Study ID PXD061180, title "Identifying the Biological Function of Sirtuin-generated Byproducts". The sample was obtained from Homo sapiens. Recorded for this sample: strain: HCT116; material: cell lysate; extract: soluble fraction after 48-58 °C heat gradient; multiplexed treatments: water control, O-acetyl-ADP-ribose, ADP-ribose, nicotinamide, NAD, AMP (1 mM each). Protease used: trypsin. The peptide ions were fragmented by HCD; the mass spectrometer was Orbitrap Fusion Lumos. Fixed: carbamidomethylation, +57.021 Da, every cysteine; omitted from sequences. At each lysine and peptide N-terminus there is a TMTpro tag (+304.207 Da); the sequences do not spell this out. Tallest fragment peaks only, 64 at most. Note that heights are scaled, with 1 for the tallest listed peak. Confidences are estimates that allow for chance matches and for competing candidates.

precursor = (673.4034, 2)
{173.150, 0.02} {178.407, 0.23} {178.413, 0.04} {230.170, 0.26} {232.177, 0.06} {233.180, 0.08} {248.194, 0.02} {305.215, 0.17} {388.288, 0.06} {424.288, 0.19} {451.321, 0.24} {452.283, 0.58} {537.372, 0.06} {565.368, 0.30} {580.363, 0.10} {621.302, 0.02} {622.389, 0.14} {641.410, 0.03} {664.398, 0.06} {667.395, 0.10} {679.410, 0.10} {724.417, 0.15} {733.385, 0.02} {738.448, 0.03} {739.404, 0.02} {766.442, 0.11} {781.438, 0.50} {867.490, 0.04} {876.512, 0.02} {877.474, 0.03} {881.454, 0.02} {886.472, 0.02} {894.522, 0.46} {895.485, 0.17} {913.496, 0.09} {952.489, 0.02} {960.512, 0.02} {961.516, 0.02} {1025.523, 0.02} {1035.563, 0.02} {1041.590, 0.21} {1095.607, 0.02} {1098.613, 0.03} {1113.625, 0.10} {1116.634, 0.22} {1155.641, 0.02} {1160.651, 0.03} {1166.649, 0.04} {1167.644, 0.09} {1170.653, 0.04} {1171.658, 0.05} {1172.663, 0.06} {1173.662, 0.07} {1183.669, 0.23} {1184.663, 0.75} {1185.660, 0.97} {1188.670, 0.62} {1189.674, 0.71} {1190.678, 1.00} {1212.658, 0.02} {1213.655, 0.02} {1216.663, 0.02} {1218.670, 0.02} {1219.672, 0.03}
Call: FLGGSEK
Assignment confidence: 99%
Chemical formula: C49[13C]14H102N10[15N]4O17; Calculated mass: 1344.7898 Da; Precursor error: +1.8 ppm; Explained intensity: 36%; Protein's organism: Homo sapiens; Neutral mass: 1344.792 Da; Residues the ladder does not order: none
Ions assigned: whole tag (305.215); a1 (424.288); y1 (451.321); b1 (452.283); a2 (537.372); b2 (565.368); y2 (580.363); b3 (622.389); precursor-18^2+ (664.398); y3 (667.395); b4 (679.410); y4 (724.417); a5 (738.448); b5 (766.442); y5 (781.438); a6 (867.490); y6-18 (876.512); b6-18 (877.474); y6 (894.522); b6 (895.485)